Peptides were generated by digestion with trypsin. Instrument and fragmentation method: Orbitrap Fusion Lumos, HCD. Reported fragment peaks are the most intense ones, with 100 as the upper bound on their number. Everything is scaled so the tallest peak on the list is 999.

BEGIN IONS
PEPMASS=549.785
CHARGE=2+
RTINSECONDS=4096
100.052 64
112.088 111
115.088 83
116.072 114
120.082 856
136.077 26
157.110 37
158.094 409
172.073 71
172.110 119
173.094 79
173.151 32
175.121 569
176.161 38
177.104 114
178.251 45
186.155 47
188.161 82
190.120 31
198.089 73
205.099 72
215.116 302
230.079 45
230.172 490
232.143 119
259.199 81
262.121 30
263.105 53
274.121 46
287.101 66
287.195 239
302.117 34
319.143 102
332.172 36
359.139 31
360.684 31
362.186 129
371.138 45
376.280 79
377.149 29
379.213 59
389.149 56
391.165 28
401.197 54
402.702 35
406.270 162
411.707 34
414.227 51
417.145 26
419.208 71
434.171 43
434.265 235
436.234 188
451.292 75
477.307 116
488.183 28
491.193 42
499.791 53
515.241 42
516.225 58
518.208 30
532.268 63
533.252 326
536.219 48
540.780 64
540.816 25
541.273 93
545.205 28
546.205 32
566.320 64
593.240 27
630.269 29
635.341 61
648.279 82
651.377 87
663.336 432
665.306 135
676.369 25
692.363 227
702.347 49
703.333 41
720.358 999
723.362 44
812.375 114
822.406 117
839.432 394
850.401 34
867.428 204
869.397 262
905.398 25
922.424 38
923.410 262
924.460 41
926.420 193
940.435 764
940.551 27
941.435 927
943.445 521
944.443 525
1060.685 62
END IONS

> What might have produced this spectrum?
(+229.16)-GFDNGFGR
Match confidence: confident

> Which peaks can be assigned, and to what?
{"R-NH3 immonium": 112.09, "F immonium": 120.08, "y1-H2O": 157.11, "y1-NH3": 158.09, "NG internal": 172.07, "y1": 175.12, "GF-CO internal": 177.10, "GF internal": 205.10, "y2-NH3": 215.12, "DN internal": 230.08, "whole tag": 230.17, "y2": 232.14, "a1": 259.20, "GFG internal": 262.12, "FD internal": 263.11, "DNG internal": 287.10, "b1": 287.20, "NGF internal": 319.14, "y3-NH3": 362.19, "FDN internal": 377.15, "y3": 379.21, "a2": 406.27, "y4-NH3": 419.21, "FDNG internal": 434.17, "b2": 434.27, "y4": 436.23, "y5-NH3": 533.25, "parent-H2O²⁺": 540.78, "parent-NH3²⁺": 541.27, "a4": 635.34, "y6-NH3": 648.28, "b4": 663.34, "y6": 665.31, "a5": 692.36, "b5-H2O": 702.35, "b5-NH3": 703.33, "b5": 720.36, "y7": 812.38, "a6": 839.43, "b6-NH3": 850.40, "b6": 867.43}

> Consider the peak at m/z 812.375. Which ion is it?
m/z 812.375, ion y7, the last 7 residues (FDNGFGR), charge 1+.